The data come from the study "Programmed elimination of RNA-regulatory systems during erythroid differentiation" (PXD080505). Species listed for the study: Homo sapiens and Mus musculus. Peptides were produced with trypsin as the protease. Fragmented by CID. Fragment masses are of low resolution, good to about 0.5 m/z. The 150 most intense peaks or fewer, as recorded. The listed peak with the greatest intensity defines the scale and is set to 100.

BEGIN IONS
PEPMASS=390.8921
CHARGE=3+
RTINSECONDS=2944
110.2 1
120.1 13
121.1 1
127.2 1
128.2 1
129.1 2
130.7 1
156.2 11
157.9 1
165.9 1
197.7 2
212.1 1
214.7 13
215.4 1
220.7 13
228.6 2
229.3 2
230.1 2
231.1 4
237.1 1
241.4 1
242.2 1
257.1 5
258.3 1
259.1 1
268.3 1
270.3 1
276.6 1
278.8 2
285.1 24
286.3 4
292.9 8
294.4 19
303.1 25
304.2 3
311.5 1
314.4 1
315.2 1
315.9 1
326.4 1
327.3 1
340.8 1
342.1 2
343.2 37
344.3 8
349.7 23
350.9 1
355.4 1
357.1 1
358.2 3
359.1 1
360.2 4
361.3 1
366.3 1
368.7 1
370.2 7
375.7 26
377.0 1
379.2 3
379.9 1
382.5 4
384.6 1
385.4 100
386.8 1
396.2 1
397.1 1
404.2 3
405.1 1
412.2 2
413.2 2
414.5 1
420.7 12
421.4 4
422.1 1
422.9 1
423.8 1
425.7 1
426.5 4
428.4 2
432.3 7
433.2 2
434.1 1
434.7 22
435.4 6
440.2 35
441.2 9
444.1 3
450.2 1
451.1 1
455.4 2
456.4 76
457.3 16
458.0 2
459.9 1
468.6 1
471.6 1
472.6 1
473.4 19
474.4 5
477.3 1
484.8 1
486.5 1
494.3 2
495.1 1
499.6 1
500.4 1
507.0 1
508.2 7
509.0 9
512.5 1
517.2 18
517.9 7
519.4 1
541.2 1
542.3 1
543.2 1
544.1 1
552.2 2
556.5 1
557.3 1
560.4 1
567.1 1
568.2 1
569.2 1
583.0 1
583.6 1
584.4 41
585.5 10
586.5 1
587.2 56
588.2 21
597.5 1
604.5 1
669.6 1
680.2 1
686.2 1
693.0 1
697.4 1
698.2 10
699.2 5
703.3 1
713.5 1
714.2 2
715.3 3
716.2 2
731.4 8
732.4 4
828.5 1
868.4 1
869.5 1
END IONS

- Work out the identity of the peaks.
  285.1 (y2-H2O), 292.9 (y5^2), 294.4 (b3^2), 303.1 (y2), 343.2 (b1), 349.7 (y6-NH3^2 or y6-H2O^2), 358.2 (y6^2), 360.2 (y3), 361.3 (y3 13C), 434.7 (b6^2), 456.4 (b2), 457.3 (b2 13C), 584.4 (y5), 585.5 (y5 13C), 587.2 (b3), 588.2 (b3 13C), 715.3 (y6)

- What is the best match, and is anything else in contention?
  * (tmt)-LLMSHGQR (0.85)

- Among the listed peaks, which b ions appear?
  b1, b2, b3 and b6.

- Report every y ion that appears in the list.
  y2, y3, y5 and y6.